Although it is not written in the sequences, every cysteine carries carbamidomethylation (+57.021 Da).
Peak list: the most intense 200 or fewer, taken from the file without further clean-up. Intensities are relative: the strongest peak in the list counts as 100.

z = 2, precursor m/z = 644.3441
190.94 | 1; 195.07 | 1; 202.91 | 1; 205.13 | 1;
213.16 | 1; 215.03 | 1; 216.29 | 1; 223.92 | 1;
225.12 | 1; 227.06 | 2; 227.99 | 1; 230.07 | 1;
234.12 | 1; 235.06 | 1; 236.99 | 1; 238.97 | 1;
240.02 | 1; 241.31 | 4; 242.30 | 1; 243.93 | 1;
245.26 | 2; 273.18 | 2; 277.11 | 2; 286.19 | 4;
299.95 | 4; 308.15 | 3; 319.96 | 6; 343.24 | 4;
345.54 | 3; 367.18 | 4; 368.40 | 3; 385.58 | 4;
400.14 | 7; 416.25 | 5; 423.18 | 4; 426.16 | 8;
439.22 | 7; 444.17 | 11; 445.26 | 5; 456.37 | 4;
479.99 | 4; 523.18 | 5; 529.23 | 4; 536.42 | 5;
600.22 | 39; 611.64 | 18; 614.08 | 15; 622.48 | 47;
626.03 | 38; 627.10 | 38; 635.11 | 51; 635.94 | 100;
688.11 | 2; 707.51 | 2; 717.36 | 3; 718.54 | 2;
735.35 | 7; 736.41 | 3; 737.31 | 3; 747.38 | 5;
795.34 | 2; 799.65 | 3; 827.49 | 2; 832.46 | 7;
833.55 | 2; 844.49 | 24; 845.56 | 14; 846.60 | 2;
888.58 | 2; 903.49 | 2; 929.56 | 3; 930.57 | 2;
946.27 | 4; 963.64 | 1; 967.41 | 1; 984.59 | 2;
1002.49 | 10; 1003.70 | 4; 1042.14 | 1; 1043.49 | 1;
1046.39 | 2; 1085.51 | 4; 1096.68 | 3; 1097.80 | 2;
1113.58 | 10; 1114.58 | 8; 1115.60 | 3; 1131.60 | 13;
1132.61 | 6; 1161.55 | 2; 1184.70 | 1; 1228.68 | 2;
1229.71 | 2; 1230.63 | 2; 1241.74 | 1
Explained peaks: [(286.19, "b2"), (343.24, "b3"), (416.25, "a4"), (426.16, "b4-H2O"), (439.22, "y4-NH3"), (444.17, "b4"), (523.18, "b5-H2O"), (635.11, "precursor-H2O++"), (717.36, "b7-H2O"), (735.35, "b7"), (736.41, "b7 13C"), (747.38, "y7"), (827.49, "y8-NH3"), (832.46, "b8"), (833.55, "b8 13C"), (844.49, "y8"), (845.56, "y8 13C"), (929.56, "b9"), (930.57, "b9 13C"), (1002.49, "y10"), (1113.58, "b11"), (1131.60, "y11"), (1132.61, "y11 13C")]
Assignment: REGTPPPPPPSR
Estimated confidence: 99%
Modified residues: none; Elemental formula: C56H90N18O17; Precursor error: +0.4 ppm; Bond coverage: 9 of 11; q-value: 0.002; Protein: Nuclear receptor corepressor 2 (NCOR2, Q9Y618); Protein positions: 1380-1391; Protein's organism: Homo sapiens

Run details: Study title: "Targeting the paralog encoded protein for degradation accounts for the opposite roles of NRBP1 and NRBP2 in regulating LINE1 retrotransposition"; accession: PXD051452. The sample under study is from Homo sapiens. Cleaved with trypsin. Fragment tolerance: 0.5 m/z.